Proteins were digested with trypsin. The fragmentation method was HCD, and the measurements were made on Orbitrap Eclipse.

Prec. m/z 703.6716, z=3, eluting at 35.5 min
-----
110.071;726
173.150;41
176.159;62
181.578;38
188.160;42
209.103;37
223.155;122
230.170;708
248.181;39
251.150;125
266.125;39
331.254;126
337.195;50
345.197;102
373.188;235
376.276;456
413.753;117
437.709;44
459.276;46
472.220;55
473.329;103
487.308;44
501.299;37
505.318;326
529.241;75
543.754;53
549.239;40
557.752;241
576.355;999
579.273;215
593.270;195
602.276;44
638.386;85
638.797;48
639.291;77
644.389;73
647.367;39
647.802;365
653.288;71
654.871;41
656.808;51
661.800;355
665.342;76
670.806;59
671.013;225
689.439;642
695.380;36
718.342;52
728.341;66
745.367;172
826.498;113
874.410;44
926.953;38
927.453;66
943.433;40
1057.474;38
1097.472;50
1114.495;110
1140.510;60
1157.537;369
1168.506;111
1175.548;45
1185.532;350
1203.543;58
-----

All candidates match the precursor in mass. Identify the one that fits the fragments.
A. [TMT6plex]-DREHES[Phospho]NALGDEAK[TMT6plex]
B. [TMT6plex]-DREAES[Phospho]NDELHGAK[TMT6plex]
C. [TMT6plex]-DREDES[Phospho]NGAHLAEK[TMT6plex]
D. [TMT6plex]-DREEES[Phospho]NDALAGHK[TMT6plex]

Chosen: C ([TMT6plex]-DREDES[Phospho]NGAHLAEK[TMT6plex]). Number of matched b and y ions: 5 for A, 4 for B, 13 for C and 4 for D.

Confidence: 0.99
Assigned peaks: immonium H (110.071); AH internal (209.103); intact tag (230.170); b2++ (251.150); GAH internal (266.125); b1+ (345.197); b4++ (373.188); y1+ (376.276); y5++ (413.753); b5++ (437.709); b6-H3PO4++ (472.220); y2-H2O+ (487.308); b2+ (501.299); y2+ (505.318); b7-H3PO4++ (529.241); b8-H3PO4++ (557.752); y3+ (576.355); b9-H3PO4++ (593.270); b10-H3PO4++ (661.800); precursor-H3PO4+++ (671.013); y4+ (689.439); b11-H3PO4++ (718.342); b4-NH3+ (728.341); b4+ (745.367); y5+ (826.498); b5+ (874.410); b6-H3PO4+ (943.433); b7-H3PO4+ (1057.474); b8-H3PO4+ (1114.495); b9-H3PO4+ (1185.532)